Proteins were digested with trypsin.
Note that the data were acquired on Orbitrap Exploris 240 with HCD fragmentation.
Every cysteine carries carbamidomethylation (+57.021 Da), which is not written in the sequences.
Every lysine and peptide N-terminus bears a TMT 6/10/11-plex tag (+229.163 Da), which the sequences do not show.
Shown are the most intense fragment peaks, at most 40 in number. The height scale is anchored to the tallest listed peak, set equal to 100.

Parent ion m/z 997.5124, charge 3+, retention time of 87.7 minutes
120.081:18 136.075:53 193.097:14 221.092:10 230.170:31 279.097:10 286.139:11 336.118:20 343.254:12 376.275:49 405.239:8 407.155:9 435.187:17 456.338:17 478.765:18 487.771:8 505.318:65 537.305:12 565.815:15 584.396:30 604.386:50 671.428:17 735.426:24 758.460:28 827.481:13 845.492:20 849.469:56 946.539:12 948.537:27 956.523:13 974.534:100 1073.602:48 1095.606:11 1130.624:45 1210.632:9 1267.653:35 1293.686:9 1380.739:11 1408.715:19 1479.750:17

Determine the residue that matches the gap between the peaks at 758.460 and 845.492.
The gap equals 87.032 and corresponds to serine (S), which has a residue mass of 87.032.

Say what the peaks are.
y1 +K	376.275
y2 +E	505.318
y3 +V	604.386
y4 +M	735.426
y5 +N	849.469
y6 +V	948.537
y7 +F	1095.606
y8 +D	1210.632
y9 +G	1267.653
y10 +L	1380.739
b1 +I	343.254
b2 +L	456.338
b3 +Q	584.396
b4 +S	671.428
b5 +S	758.460
b6 +S	845.492
b7 +E	974.534
b8 +V	1073.602
b9 +G	1130.624
b10 +Y	1293.686
b11 +D	1408.715
b12 +A	1479.750
b6-H2O	827.481
b7-H2O	956.523
a7	946.539
int GY-CO	193.097
int GY	221.092
int YD	279.097
int EVG	286.139
int GYD	336.118
int GYDA	407.155
int VGYD	435.187
immonium F	120.081
immonium Y	136.075
cleaved tag	230.170

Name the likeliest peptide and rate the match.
{"ILQSSSEVGYDAMLGDFVNMVEK": "99%"}